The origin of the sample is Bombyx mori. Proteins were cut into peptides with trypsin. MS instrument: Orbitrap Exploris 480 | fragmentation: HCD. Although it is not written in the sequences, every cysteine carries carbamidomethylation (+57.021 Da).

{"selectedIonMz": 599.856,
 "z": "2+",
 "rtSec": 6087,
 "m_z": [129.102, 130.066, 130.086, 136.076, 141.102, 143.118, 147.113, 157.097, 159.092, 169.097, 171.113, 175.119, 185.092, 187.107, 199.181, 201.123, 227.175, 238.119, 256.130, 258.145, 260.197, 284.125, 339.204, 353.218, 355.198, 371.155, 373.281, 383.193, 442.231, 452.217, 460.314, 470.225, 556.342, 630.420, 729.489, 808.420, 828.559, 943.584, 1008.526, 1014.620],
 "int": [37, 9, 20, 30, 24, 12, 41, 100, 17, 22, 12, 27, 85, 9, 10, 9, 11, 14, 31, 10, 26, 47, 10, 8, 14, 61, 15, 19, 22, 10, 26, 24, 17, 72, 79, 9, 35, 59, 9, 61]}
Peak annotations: 147.113 -> y1 +K, 260.197 -> y2 +L, 373.281 -> y3 +L, 460.314 -> y4 +S, 630.420 -> y6 +GL, 729.489 -> y7 +V, 828.559 -> y8 +V, 943.584 -> y9 +D, 1014.620 -> y10 +A, 556.342 -> y11^2 +P, 185.092 -> b2 +SP, 256.130 -> b3 +A, 371.155 -> b4 +D, 470.225 -> b5 +V, 129.102 -> y1-18, 130.086 -> y1-17, 238.119 -> b3-18, 452.217 -> b5-18, 808.420 -> b9-18, 157.097 -> a2, 442.231 -> a5, 141.102 -> PA-28 internal, 143.118 -> GL-28 internal, 169.097 -> PA internal, 171.113 -> GL internal, 199.181 -> LL-28 internal, 201.123 -> LS internal, 227.175 -> LL internal, 258.145 -> GLS internal, 284.125 -> PAD internal, 383.193 -> PADV internal
What it could be:
1. SPADVVGLSLLK (0.99)
Elemental formula: C54H95N13O17
Calculated monoisotopic mass: 1197.6969 Da
Explained intensity: 88%
Cleavages seen: 10 of 11
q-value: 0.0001
Taxon: Bombyx mori
Order not shown by the fragments: G7-L8